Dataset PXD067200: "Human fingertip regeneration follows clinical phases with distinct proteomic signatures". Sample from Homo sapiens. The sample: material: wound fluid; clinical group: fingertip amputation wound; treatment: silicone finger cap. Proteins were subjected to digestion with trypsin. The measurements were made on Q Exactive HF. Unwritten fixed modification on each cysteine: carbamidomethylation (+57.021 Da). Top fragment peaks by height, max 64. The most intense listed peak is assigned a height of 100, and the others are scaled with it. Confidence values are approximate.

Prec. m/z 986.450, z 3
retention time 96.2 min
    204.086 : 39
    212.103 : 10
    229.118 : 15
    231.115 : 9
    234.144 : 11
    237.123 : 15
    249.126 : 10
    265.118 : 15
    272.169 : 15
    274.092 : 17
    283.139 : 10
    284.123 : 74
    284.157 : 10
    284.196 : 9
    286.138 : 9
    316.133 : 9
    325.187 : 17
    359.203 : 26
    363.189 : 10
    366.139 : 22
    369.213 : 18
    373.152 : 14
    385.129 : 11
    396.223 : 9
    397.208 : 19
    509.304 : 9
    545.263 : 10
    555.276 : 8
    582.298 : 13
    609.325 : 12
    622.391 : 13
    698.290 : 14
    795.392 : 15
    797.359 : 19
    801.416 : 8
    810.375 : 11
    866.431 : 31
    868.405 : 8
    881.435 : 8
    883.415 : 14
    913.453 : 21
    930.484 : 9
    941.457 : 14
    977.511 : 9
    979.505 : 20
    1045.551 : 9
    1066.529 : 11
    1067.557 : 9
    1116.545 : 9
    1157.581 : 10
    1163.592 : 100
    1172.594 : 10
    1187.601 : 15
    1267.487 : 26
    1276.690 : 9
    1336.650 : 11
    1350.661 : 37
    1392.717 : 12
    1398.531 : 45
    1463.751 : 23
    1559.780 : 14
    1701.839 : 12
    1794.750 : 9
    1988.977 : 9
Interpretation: SHCIAEVEN[Ammonia-loss]DEMPADLPSLAADFVESK (0.35)
Precursor neutral mass: 2956.328 Da
Fragment ions:
- y11, 1163.592
- int PAD, 284.123
- b12, 1398.531
- y8, 866.431
- b11, 1267.487
- y9, 979.505
- int PADL, 397.208
- b7, 797.359
- int PSLA, 369.213
- y7, 795.392
- y15, 1559.780
- b6, 698.290
- y11²⁺, 582.298
- y5, 609.325
- y10, 1066.529
- b3, 385.129
- y2, 234.144
- y3, 363.189
- b16, 1794.750
- y12, 1276.690
- int PSLAAD, 555.276